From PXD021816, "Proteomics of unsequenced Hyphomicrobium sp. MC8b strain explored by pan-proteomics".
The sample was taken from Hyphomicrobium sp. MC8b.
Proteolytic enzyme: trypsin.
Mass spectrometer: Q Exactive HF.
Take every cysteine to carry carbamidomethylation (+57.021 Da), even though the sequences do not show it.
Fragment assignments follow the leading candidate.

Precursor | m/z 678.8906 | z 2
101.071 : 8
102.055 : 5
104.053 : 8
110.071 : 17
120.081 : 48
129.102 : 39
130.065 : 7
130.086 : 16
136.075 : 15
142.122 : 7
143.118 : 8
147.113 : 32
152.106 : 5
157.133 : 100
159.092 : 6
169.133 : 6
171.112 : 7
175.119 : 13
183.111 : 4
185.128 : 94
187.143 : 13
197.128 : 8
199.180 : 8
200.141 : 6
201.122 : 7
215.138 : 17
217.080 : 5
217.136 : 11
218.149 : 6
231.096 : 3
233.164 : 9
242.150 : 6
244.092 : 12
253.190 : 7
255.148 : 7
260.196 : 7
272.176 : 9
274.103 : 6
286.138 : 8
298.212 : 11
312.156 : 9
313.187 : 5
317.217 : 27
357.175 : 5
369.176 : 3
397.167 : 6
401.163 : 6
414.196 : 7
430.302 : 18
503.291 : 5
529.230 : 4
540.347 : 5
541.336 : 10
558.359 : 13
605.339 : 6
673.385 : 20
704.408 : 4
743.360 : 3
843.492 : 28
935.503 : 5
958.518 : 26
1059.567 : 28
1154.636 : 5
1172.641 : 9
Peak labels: {"147.113": "y1 +K", "260.196": "y2 +L", "317.217": "y3 +G", "430.302": "y4 +I", "558.359": "y5 +Q", "673.385": "y6 +D", "843.492": "y8 +GL", "958.518": "y9 +D", "1059.567": "y10 +T", "1172.641": "y11 +L", "185.128": "b2 +AL", "298.212": "b3 +L", "129.102": "y1-H2O", "130.086": "y1-NH3", "541.336": "y5-NH3", "1154.636": "y11-H2O", "157.133": "a2", "143.118": "internal GL-CO", "171.112": "internal GL", "187.143": "internal LT-CO", "197.128": "internal LT-H2O", "215.138": "internal LT", "217.080": "internal TD", "242.150": "internal QI", "244.092": "internal DQ", "274.103": "internal TDG", "286.138": "internal DGL", "357.175": "internal LDQ", "401.163": "internal DGLD", "414.196": "internal GLDQ", "101.071": "imm. Q"}
Peptide call: ALLTDGLDQIGLK, probability 99%
Modifications: none; Chemical formula: C60H105N15O20; Share of listed intensity explained: 69%; Measured neutral mass: 1355.767 Da; Residues the ladder does not order: A1-L2, G6-L7